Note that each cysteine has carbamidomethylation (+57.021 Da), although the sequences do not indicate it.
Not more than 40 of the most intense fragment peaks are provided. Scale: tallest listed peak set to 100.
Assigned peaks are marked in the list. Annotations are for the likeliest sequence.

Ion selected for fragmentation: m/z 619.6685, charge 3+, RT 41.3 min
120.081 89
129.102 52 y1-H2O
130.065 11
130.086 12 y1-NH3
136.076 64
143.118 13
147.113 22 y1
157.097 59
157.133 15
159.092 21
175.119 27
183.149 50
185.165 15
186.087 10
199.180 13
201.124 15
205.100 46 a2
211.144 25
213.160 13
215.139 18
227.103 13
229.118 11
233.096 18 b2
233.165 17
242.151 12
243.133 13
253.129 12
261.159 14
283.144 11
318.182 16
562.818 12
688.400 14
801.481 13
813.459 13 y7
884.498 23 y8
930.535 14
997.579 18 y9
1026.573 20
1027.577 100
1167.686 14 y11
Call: TMTDLQGLLAQLRPGDK (90%)
Mods: none
Chemical formula: C79H137N23O26S
Calculated monoisotopic mass: 1855.9826 Da
Cleavages seen: 6 of 16
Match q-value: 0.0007
Order not shown by the fragments: T1-M2, T3-Q6, G7-L8, Q11-D16

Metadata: Digestion was done with trypsin. MS instrument: Q Exactive HF | fragmentation: HCD.